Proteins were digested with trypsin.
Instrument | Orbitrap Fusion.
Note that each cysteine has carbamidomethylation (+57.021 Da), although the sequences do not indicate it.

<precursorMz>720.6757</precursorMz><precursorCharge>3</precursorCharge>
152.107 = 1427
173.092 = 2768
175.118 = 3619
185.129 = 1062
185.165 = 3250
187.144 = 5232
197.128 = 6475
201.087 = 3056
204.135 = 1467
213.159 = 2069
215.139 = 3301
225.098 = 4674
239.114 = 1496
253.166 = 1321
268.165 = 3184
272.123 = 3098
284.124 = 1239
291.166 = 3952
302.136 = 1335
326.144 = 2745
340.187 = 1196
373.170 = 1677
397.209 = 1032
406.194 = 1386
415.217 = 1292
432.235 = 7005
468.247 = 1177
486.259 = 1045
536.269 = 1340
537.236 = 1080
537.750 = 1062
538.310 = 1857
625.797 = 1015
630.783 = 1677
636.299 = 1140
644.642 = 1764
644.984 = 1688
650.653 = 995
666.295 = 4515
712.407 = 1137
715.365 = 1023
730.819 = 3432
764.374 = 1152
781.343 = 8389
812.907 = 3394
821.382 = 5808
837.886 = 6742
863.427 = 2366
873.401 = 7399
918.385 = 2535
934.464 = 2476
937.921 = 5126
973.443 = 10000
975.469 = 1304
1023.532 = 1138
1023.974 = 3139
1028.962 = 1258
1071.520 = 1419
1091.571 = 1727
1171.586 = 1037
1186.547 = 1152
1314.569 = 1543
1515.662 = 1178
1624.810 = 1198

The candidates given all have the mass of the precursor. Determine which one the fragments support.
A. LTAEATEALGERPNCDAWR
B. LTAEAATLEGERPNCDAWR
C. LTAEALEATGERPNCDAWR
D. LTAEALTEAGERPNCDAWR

D. Match counts for b and y ions: 13 for A, 13 for B, 14 for C and 16 for D.

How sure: firm, 99%
Fragment assignments: [(175.12, "y1 +R"), (432.24, "y3 +AW"), (918.39, "y7"), (537.75, "y8(2+) +R"), (630.78, "y10(2+) +GE"), (666.30, "y11(2+) +A"), (730.82, "y12(2+) +E"), (781.34, "y13(2+) +T"), (837.89, "y14(2+) +L"), (873.40, "y15(2+) +A"), (937.92, "y16(2+) +E"), (973.44, "y17(2+) +A"), (1023.97, "y18(2+) +T"), (215.14, "b2 +LT"), (415.22, "b4 +AE"), (486.26, "b5 +A"), (1314.57, "y11-17"), (197.13, "b2-18"), (268.17, "b3-18"), (397.21, "b4-18"), (468.25, "b5-18"), (187.14, "a2"), (173.09, "internal TA"), (185.13, "internal AL"), (201.09, "internal AE"), (272.12, "internal AEA"), (284.12, "internal TAE-18"), (302.14, "internal TAE"), (373.17, "internal TAEA")]
Likely co-fragmented peptide: IVSHTPIEVDHLGQVMDSGK, 3+, precursor 721.37. Ions: y2 204.14, b2 213.16, y3 291.17, y4 406.19, y5 537.24, y6 636.30, y8 821.38, y9 934.46, y10 1071.52, b10 1091.57, y11 1186.55